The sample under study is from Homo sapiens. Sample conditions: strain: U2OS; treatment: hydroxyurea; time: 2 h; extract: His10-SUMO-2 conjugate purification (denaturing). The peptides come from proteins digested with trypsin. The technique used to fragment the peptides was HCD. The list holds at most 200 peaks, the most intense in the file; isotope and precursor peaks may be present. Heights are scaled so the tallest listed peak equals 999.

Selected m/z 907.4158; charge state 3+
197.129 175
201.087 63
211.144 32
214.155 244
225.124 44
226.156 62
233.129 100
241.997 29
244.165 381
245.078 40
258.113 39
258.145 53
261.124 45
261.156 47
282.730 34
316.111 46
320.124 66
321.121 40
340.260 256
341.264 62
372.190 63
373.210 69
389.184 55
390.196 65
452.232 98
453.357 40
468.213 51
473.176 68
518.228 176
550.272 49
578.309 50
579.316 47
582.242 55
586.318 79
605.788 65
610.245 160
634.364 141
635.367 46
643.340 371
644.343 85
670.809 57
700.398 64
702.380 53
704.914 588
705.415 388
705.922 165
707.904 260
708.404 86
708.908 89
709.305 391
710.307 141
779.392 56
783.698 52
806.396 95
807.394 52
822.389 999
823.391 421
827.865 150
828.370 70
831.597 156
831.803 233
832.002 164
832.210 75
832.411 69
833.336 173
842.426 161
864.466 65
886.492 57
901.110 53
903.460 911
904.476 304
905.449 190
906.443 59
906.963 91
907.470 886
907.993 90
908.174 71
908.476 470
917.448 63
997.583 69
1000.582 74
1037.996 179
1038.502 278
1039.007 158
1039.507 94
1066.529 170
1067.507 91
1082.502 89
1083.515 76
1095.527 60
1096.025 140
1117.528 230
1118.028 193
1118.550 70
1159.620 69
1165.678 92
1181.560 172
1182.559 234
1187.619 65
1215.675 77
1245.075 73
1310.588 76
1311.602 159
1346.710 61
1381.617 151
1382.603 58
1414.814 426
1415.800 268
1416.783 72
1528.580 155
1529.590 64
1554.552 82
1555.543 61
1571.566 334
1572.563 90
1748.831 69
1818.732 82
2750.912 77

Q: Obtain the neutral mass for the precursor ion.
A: It is 2719.226 Da, since (m/z − 1.00728) × 3 gives that value.

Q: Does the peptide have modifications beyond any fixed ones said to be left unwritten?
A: Yes. To be listed: carbamylation on the N-terminus.

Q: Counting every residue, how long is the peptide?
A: 22 residues.

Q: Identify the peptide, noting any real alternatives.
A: [Carbamyl]-EYHHVLPYQEAEDYPYGPVENK
Confidence: secure

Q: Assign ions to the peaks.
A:
  261.156 y2+
  372.190 y3-H2O+
  389.184 int(PYQ)
  390.196 y3+
  452.232 y8++
  473.176 b3+
  518.228 int(PYQE)
  582.242 a4+
  586.318 y5+
  605.788 b9++
  610.245 b4+
  643.340 y6+
  644.343 y6+ isotope
  709.305 b5+
  710.307 b5+ isotope
  806.396 y7+
  807.394 y7+ isotope
  822.389 b6+
  823.391 b6+ isotope
  827.865 b13++
  828.370 b13++ isotope
  903.460 y8+
  1066.529 y9+
  1082.502 b8+
  1181.560 y10+
  1182.559 y10+ isotope
  1310.588 y11+
  1381.617 y12+

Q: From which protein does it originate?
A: Nucleosome-remodeling factor subunit BPTF (BPTF, Q12830), residues 339 to 360.

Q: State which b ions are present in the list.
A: b3, b4, b5, b6, b8, b9 and b13.

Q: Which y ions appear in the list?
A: y2, y3, y5, y6, y7, y8, y9, y10, y11 and y12.